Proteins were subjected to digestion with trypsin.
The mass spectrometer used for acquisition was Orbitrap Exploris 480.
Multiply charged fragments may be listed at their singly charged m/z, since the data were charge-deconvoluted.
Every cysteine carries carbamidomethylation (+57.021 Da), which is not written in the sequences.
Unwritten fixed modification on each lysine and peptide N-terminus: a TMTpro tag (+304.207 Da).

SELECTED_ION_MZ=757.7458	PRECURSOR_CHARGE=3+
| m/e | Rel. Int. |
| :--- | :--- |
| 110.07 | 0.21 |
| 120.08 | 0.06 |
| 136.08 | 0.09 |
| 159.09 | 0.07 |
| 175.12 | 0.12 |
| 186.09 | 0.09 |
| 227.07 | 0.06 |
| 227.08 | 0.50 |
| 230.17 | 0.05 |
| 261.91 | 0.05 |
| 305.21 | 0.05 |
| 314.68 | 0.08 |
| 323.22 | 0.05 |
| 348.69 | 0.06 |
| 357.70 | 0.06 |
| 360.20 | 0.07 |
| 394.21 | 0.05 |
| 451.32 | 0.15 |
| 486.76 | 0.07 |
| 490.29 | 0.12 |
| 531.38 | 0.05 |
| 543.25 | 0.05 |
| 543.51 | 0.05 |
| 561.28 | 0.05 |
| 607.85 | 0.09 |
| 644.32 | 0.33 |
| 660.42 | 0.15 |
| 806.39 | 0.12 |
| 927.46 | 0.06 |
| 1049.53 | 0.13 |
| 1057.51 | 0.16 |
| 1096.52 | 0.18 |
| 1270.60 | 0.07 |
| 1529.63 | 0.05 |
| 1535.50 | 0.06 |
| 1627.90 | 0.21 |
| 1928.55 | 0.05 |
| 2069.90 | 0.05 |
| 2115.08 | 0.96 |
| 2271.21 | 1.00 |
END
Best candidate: IIEVSRPDLNADFHGQR (0.90)
Mods: only the fixed ones
Formula: C93[13C]7H160N28[15N]2O30
Calculated mass: 2270.2092 Da
Explained intensity: 45%
Neutral mass: 2270.216 Da
Order not shown by the fragments: V4-D8, L9-D12, F13-H14, G15-Q16
Peak assignments: y1 175.12, y3 360.20, y5 644.32, y9 1057.51, y14²⁺ 806.39, y16²⁺ 927.46, b2 531.38, b3 660.42, b8²⁺ 607.85, b12 1627.90, p 2271.21, H immonium 110.07, F immonium 120.08, tag ion 305.21